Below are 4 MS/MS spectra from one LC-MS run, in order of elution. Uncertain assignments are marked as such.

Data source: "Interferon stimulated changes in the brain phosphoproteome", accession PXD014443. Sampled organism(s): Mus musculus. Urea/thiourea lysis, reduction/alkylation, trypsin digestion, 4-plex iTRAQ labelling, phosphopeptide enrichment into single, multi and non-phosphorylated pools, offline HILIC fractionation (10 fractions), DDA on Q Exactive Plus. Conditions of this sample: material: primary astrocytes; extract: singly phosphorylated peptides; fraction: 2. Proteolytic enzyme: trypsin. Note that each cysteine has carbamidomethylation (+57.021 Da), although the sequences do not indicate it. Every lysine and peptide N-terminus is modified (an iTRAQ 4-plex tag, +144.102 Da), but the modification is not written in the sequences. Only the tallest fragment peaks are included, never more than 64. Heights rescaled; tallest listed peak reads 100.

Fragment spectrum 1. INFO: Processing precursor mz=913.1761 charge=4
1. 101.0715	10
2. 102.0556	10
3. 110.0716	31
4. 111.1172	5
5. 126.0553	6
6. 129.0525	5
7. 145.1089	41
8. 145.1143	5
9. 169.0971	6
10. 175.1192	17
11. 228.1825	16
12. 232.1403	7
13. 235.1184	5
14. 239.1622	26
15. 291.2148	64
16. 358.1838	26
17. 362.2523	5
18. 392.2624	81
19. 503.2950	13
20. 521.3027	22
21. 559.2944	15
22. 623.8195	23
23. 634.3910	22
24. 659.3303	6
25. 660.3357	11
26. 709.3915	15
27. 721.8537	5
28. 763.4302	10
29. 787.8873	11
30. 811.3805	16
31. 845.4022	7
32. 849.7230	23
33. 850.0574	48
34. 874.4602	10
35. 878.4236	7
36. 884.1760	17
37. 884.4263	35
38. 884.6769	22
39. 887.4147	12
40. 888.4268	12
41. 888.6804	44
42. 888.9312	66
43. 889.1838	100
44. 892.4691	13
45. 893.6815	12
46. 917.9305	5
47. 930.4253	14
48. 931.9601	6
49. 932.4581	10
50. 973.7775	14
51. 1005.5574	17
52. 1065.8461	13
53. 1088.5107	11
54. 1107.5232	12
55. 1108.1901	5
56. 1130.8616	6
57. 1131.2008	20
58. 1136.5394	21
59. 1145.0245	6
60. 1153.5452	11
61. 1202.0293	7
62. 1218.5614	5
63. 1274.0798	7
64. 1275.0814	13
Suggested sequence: SGS[Phospho]GSGGASAKEAQEDRSQQQDDIEELETK - 75%; else SGSGS[Phospho]GGASAKEAQEDRSQQQDDIEELETK - 15%; else S[Phospho]GSGSGGASAKEAQEDRSQQQDDIEELETK - 5%
Species: Mus musculus
Fragment annotation (first sequence):
1. 101.0715	10 "imm Q"
2. 102.0556	10 "imm E"
3. 110.0716	31 "unassigned"
4. 111.1172	5 "unassigned"
5. 126.0553	6 "unassigned"
6. 129.0525	5 "unassigned"
7. 145.1089	41 "tag ion"
8. 145.1143	5 "unassigned"
9. 169.0971	6 "unassigned"
10. 175.1192	17 "unassigned"
11. 228.1825	16 "unassigned"
12. 232.1403	7 "b1"
13. 235.1184	5 "unassigned"
14. 239.1622	26 "unassigned"
15. 291.2148	64 "y1"
16. 358.1838	26 "b3-H3PO4"
17. 362.2523	5 "unassigned"
18. 392.2624	81 "y2"
19. 503.2950	13 "y3-H2O"
20. 521.3027	22 "y3"
21. 559.2944	15 "b11-H3PO4++"
22. 623.8195	23 "b12-H3PO4++"
23. 634.3910	22 "y4"
24. 659.3303	6 "b13-H3PO4++"
25. 660.3357	11 "unassigned"
26. 709.3915	15 "unassigned"
27. 721.8537	5 "unassigned"
28. 763.4302	10 "y5"
29. 787.8873	11 "b15-H3PO4++"
30. 811.3805	16 "unassigned"
31. 845.4022	7 "unassigned"
32. 849.7230	23 "unassigned"
33. 850.0574	48 "unassigned"
34. 874.4602	10 "y6-H2O"
35. 878.4236	7 "unassigned"
36. 884.1760	17 "unassigned"
37. 884.4263	35 "unassigned"
38. 884.6769	22 "unassigned"
39. 887.4147	12 "unassigned"
40. 888.4268	12 "unassigned"
41. 888.6804	44 "parent-H3PO4++++"
42. 888.9312	66 "parent-H3PO4++++ 13C"
43. 889.1838	100 "parent-H3PO4++++ 13C2"
44. 892.4691	13 "y6"
45. 893.6815	12 "unassigned"
46. 917.9305	5 "unassigned"
47. 930.4253	14 "unassigned"
48. 931.9601	6 "y14++"
49. 932.4581	10 "y14++ 13C"
50. 973.7775	14 "unassigned"
51. 1005.5574	17 "y7"
52. 1065.8461	13 "unassigned"
53. 1088.5107	11 "unassigned"
54. 1107.5232	12 "unassigned"
55. 1108.1901	5 "unassigned"
56. 1130.8616	6 "unassigned"
57. 1131.2008	20 "unassigned"
58. 1136.5394	21 "unassigned"
59. 1145.0245	6 "y18-NH3++"
60. 1153.5452	11 "y18++"
61. 1202.0293	7 "unassigned"
62. 1218.5614	5 "unassigned"
63. 1274.0798	7 "b23-H3PO4++"
64. 1275.0814	13 "unassigned"

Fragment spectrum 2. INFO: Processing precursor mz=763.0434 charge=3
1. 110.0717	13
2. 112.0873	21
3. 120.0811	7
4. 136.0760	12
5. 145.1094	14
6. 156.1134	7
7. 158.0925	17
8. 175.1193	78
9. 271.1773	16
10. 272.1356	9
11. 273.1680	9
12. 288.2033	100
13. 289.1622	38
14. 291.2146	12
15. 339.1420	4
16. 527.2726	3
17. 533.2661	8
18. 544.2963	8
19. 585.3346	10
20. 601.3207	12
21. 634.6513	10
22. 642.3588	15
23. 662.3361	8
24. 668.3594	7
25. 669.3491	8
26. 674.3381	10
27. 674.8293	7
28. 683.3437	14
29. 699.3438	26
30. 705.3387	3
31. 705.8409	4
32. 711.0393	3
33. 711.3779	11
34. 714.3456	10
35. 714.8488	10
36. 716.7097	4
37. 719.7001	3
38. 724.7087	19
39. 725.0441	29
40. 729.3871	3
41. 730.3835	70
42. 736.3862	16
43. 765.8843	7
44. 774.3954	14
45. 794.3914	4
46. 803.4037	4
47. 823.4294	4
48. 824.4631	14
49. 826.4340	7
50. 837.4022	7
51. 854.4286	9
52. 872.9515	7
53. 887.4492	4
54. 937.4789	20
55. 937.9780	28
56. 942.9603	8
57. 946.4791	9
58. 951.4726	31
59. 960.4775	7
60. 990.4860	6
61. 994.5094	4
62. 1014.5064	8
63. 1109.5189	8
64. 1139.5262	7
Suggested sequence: QDRFYPNSGRLS[Phospho]GPAELR - 95%
Precursor mass error: +2.4 ppm
Intensity explained: 59%
Bond coverage: 10 of 17
Species: Mus musculus
Fragment annotation:
1. 110.0717	13 "unassigned"
2. 112.0873	21 "imm R-NH3"
3. 120.0811	7 "imm F"
4. 136.0760	12 "imm Y"
5. 145.1094	14 "tag ion"
6. 156.1134	7 "unassigned"
7. 158.0925	17 "y1-NH3"
8. 175.1193	78 "y1"
9. 271.1773	16 "y2-NH3"
10. 272.1356	9 "internal-DR"
11. 273.1680	9 "b1"
12. 288.2033	100 "y2"
13. 289.1622	38 "unassigned"
14. 291.2146	12 "unassigned"
15. 339.1420	4 "unassigned"
16. 527.2726	3 "b3-NH3"
17. 533.2661	8 "b7++"
18. 544.2963	8 "b3"
19. 585.3346	10 "y5"
20. 601.3207	12 "unassigned"
21. 634.6513	10 "unassigned"
22. 642.3588	15 "y6"
23. 662.3361	8 "unassigned"
24. 668.3594	7 "y13-H3PO4++"
25. 669.3491	8 "unassigned"
26. 674.3381	10 "b4-NH3"
27. 674.8293	7 "b10-NH3++"
28. 683.3437	14 "b10++"
29. 699.3438	26 "unassigned"
30. 705.3387	3 "unassigned"
31. 705.8409	4 "unassigned"
32. 711.0393	3 "unassigned"
33. 711.3779	11 "y7-H3PO4"
34. 714.3456	10 "unassigned"
35. 714.8488	10 "unassigned"
36. 716.7097	4 "unassigned"
37. 719.7001	3 "unassigned"
38. 724.7087	19 "unassigned"
39. 725.0441	29 "unassigned"
40. 729.3871	3 "unassigned"
41. 730.3835	70 "parent-H3PO4+++"
42. 736.3862	16 "unassigned"
43. 765.8843	7 "unassigned"
44. 774.3954	14 "b12-H3PO4++"
45. 794.3914	4 "unassigned"
46. 803.4037	4 "unassigned"
47. 823.4294	4 "y15-H3PO4++"
48. 824.4631	14 "y8-H3PO4"
49. 826.4340	7 "a5"
50. 837.4022	7 "b5-NH3"
51. 854.4286	9 "b5"
52. 872.9515	7 "unassigned"
53. 887.4492	4 "unassigned"
54. 937.4789	20 "unassigned"
55. 937.9780	28 "unassigned"
56. 942.9603	8 "unassigned"
57. 946.4791	9 "unassigned"
58. 951.4726	31 "b6"
59. 960.4775	7 "unassigned"
60. 990.4860	6 "unassigned"
61. 994.5094	4 "unassigned"
62. 1014.5064	8 "unassigned"
63. 1109.5189	8 "unassigned"
64. 1139.5262	7 "unassigned"

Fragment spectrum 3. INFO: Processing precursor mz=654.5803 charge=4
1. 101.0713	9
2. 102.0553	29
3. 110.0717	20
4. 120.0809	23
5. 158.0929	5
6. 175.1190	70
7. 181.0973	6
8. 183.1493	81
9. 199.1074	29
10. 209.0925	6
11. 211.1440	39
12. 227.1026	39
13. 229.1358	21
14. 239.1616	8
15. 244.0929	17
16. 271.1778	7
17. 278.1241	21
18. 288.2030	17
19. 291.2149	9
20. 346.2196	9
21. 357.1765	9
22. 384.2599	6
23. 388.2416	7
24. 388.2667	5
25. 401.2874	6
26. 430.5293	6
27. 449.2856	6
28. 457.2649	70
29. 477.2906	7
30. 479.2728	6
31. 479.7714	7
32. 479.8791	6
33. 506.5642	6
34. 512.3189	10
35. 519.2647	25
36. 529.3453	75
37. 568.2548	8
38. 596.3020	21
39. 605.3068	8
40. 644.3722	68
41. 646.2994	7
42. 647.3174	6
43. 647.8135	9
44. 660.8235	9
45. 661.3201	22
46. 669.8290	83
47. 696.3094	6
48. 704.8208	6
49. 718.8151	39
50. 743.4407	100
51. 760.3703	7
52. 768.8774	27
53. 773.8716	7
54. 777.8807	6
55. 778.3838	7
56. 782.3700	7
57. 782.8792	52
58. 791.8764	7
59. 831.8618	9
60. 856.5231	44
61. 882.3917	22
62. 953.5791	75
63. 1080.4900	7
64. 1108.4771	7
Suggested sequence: SRS[Phospho]PPDRDATEPEPLVDQLIR - 98%
Precursor mass error: +1.8 ppm
Intensity explained: 78%
Bond coverage: 12 of 20
Species: Mus musculus
Fragment annotation:
1. 101.0713	9 "imm Q"
2. 102.0553	29 "imm E"
3. 110.0717	20 "unassigned"
4. 120.0809	23 "unassigned"
5. 158.0929	5 "y1-NH3"
6. 175.1190	70 "y1"
7. 181.0973	6 "unassigned"
8. 183.1493	81 "internal-PL-CO"
9. 199.1074	29 "internal-EP-CO"
10. 209.0925	6 "internal-EP-H2O"
11. 211.1440	39 "internal-PL"
12. 227.1026	39 "internal-EP"
13. 229.1358	21 "b3-H3PO4++"
14. 239.1616	8 "unassigned"
15. 244.0929	17 "internal-DQ"
16. 271.1778	7 "y2-NH3"
17. 278.1241	21 "b3++"
18. 288.2030	17 "y2"
19. 291.2149	9 "unassigned"
20. 346.2196	9 "unassigned"
21. 357.1765	9 "internal-DQL"
22. 384.2599	6 "y3-NH3"
23. 388.2416	7 "b2"
24. 388.2667	5 "unassigned"
25. 401.2874	6 "y3"
26. 430.5293	6 "unassigned"
27. 449.2856	6 "unassigned"
28. 457.2649	70 "b3-H3PO4"
29. 477.2906	7 "y8++"
30. 479.2728	6 "unassigned"
31. 479.7714	7 "unassigned"
32. 479.8791	6 "unassigned"
33. 506.5642	6 "unassigned"
34. 512.3189	10 "y4-NH3"
35. 519.2647	25 "b8-H3PO4++"
36. 529.3453	75 "y4"
37. 568.2548	8 "b8++"
38. 596.3020	21 "unassigned"
39. 605.3068	8 "b10-H3PO4++"
40. 644.3722	68 "y5"
41. 646.2994	7 "unassigned"
42. 647.3174	6 "unassigned"
43. 647.8135	9 "unassigned"
44. 660.8235	9 "unassigned"
45. 661.3201	22 "unassigned"
46. 669.8290	83 "b11-H3PO4++"
47. 696.3094	6 "unassigned"
48. 704.8208	6 "unassigned"
49. 718.8151	39 "b11++"
50. 743.4407	100 "y6"
51. 760.3703	7 "unassigned"
52. 768.8774	27 "unassigned"
53. 773.8716	7 "unassigned"
54. 777.8807	6 "unassigned"
55. 778.3838	7 "unassigned"
56. 782.3700	7 "unassigned"
57. 782.8792	52 "b13-H3PO4++"
58. 791.8764	7 "unassigned"
59. 831.8618	9 "b13++"
60. 856.5231	44 "y7"
61. 882.3917	22 "unassigned"
62. 953.5791	75 "y8"
63. 1080.4900	7 "unassigned"
64. 1108.4771	7 "unassigned"

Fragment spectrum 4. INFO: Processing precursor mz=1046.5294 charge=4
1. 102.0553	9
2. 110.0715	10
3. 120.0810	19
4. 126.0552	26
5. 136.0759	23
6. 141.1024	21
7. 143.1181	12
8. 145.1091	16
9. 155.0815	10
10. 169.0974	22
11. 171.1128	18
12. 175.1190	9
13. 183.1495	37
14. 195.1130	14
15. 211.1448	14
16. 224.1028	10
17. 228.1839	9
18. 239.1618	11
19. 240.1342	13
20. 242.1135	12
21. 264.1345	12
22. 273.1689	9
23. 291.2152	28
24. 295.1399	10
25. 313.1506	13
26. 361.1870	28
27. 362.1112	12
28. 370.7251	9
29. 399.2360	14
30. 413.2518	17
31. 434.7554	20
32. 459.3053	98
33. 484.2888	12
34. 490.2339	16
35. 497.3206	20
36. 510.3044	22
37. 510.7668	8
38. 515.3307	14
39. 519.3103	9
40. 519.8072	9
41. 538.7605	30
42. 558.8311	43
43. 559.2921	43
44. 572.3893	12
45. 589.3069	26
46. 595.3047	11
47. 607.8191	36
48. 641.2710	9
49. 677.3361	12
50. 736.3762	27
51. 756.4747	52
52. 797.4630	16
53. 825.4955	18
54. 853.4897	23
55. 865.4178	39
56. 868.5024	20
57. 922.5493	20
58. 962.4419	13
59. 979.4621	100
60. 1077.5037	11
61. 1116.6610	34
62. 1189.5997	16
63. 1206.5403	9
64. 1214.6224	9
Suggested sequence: QTTNFENPIYAEMDTEQKEAVAVAPPPS[Phospho]PSLPAK - 90%
Precursor mass error: +6.9 ppm
Intensity explained: 67%
Bond coverage: 13 of 33
Species: Mus musculus
Fragment annotation:
1. 102.0553	9 "imm E"
2. 110.0715	10 "unassigned"
3. 120.0810	19 "imm F"
4. 126.0552	26 "unassigned"
5. 136.0759	23 "imm Y"
6. 141.1024	21 "internal-AP-CO"
7. 143.1181	12 "internal-AV-CO"
8. 145.1091	16 "tag ion"
9. 155.0815	10 "unassigned"
10. 169.0974	22 "internal-AP"
11. 171.1128	18 "internal-AV"
12. 175.1190	9 "unassigned"
13. 183.1495	37 "internal-PI-CO"
14. 195.1130	14 "internal-PP"
15. 211.1448	14 "internal-PI"
16. 224.1028	10 "unassigned"
17. 228.1839	9 "unassigned"
18. 239.1618	11 "unassigned"
19. 240.1342	13 "unassigned"
20. 242.1135	12 "unassigned"
21. 264.1345	12 "unassigned"
22. 273.1689	9 "b1"
23. 291.2152	28 "y1"
24. 295.1399	10 "unassigned"
25. 313.1506	13 "unassigned"
26. 361.1870	28 "unassigned"
27. 362.1112	12 "internal-PPS[Phospho]"
28. 370.7251	9 "unassigned"
29. 399.2360	14 "unassigned"
30. 413.2518	17 "y7-H3PO4++"
31. 434.7554	20 "unassigned"
32. 459.3053	98 "y3"
33. 484.2888	12 "unassigned"
34. 490.2339	16 "unassigned"
35. 497.3206	20 "unassigned"
36. 510.3044	22 "y9-H3PO4++"
37. 510.7668	8 "y8++"
38. 515.3307	14 "unassigned"
39. 519.3103	9 "unassigned"
40. 519.8072	9 "unassigned"
41. 538.7605	30 "unassigned"
42. 558.8311	43 "y10-H3PO4++"
43. 559.2921	43 "y9++"
44. 572.3893	12 "y4"
45. 589.3069	26 "b4"
46. 595.3047	11 "unassigned"
47. 607.8191	36 "y10++"
48. 641.2710	9 "unassigned"
49. 677.3361	12 "unassigned"
50. 736.3762	27 "b5"
51. 756.4747	52 "y6"
52. 797.4630	16 "unassigned"
53. 825.4955	18 "y7-H3PO4"
54. 853.4897	23 "unassigned"
55. 865.4178	39 "b6"
56. 868.5024	20 "unassigned"
57. 922.5493	20 "y8-H3PO4"
58. 962.4419	13 "b7-NH3"
59. 979.4621	100 "b7"
60. 1077.5037	11 "unassigned"
61. 1116.6610	34 "y10-H3PO4"
62. 1189.5997	16 "b9"
63. 1206.5403	9 "unassigned"
64. 1214.6224	9 "y10"